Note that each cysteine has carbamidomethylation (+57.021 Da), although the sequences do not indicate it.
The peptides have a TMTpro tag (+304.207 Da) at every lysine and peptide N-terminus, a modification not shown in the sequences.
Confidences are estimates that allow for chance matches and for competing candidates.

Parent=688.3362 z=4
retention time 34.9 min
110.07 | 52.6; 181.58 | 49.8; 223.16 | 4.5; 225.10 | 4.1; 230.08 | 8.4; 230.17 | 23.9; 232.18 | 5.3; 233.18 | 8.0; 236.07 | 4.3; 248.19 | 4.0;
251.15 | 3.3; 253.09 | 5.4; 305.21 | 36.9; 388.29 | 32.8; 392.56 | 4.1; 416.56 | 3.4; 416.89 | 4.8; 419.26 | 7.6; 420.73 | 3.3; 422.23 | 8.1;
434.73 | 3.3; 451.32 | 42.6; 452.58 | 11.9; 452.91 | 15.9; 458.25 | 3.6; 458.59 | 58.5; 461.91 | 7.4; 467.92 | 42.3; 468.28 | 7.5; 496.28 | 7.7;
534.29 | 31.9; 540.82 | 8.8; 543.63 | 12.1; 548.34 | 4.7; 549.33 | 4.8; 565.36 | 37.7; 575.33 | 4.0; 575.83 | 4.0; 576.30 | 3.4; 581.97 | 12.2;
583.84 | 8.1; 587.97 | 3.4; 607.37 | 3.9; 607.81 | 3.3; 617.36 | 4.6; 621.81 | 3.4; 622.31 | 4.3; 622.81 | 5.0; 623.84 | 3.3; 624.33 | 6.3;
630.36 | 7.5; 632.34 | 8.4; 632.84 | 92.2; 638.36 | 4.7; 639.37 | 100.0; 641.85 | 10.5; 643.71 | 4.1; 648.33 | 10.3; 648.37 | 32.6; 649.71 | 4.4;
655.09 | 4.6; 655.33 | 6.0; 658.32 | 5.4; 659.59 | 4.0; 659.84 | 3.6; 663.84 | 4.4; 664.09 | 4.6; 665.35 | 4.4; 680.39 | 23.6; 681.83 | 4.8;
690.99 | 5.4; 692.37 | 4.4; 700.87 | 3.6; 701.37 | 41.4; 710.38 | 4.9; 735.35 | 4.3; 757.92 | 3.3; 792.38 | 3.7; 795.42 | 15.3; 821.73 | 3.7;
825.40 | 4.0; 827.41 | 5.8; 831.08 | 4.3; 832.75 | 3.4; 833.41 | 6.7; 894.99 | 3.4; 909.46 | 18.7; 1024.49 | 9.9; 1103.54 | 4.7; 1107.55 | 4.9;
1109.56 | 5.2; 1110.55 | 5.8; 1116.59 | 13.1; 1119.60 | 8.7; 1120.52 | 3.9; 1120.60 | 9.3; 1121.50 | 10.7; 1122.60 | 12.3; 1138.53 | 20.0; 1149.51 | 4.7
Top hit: NDNKS(ph)DHINDNDDNK (99%)
Mods: phosphorylation on S5
Precursor error: +1.1 ppm
Share of listed intensity explained: 40%
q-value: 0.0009
Protein's organism: Plasmodium falciparum
Explained peaks: 110.07 -> immonium H; 305.21 -> tag ion; 419.26 -> b1; 451.32 -> y1; 534.29 -> b2; 540.82 -> b4^2; 548.34 -> y2-NH3; 565.36 -> y2; 575.33 -> b5-H3PO4^2; 575.83 -> b5-H3PO4^2+i; 632.84 -> b6-H3PO4^2; 648.33 -> b3; 663.84 -> precursor-H3PO4^4; 664.09 -> precursor-H3PO4^4+i; 680.39 -> y3; 681.83 -> b6^2; 701.37 -> b7-H3PO4^2; 757.92 -> b8-H3PO4^2; 795.42 -> y4; 909.46 -> y5; 1024.49 -> y6; 1120.52 -> y7-H2O; 1121.50 -> y7-NH3; 1138.53 -> y7

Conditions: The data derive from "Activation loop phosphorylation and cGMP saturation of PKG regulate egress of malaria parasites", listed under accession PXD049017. Organism(s): Plasmodium falciparum 3D7. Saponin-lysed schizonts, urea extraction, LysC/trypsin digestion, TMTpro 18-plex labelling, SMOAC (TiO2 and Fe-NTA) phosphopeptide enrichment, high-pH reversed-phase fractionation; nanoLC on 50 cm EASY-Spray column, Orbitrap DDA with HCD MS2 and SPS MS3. Experimental condition: strain: 3D7; material: schizonts; treatment: compound 2 for 2 h then washout for 15 min; extract: phosphopeptides (SMOAC TiO2 and Fe-NTA), high pH reversed-phase fraction; tmt mix: PKG-GFP control, pkg T695A and pkg T695E lines (rapamycin treated), 3 biological x 2 technical replicates; fraction: 4. Cleaved with trypsin. The peptide ions were fragmented by HCD; the mass spectrometer was Orbitrap Eclipse.